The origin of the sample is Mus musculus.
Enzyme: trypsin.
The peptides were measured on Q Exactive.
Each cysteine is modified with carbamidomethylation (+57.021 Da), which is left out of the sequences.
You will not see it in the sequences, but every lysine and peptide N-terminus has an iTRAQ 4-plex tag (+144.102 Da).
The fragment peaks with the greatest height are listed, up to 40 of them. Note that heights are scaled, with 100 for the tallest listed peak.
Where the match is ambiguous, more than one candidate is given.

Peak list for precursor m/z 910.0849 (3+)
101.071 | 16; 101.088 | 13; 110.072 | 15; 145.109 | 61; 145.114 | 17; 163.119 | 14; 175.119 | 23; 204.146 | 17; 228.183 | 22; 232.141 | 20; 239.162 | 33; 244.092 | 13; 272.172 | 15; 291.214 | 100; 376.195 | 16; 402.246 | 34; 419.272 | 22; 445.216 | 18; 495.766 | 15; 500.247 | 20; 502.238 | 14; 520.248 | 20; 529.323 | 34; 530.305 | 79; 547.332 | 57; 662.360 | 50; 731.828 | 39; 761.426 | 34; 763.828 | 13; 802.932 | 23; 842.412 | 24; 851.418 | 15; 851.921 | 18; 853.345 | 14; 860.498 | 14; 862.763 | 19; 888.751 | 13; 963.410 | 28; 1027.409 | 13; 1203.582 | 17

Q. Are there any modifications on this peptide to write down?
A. Yes, the peptide bears oxidation on M8 and phosphorylation on Y15.

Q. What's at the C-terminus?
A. K, lysine.

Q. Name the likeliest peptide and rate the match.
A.
- SSGSGSSM(+15.99)ADERVDY(+79.97)VVVDQQK - confident, 98%

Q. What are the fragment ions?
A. 101.071 is imm Q, 145.109 is intact tag, 204.146 is a1, 232.141 is b1, 244.092 is internal-DQ, 291.214 is y1, 376.195 is b3, 402.246 is y2-NH3, 419.272 is y2, 445.216 is b4-H2O, 500.247 is internal-DERV, 502.238 is b5-H2O, 520.248 is b5, 529.323 is y3-H2O, 530.305 is y3-NH3, 547.332 is y3, 662.360 is y4, 761.426 is y5, 763.828 is b14 2+, 842.412 is y12-H2O 2+, 851.418 is y12 2+, 851.921 is y12 2+ 13C, 860.498 is y6, 888.751 is precursor-CH4SO 3+, 963.410 is b10-CH4SO, 1027.409 is b10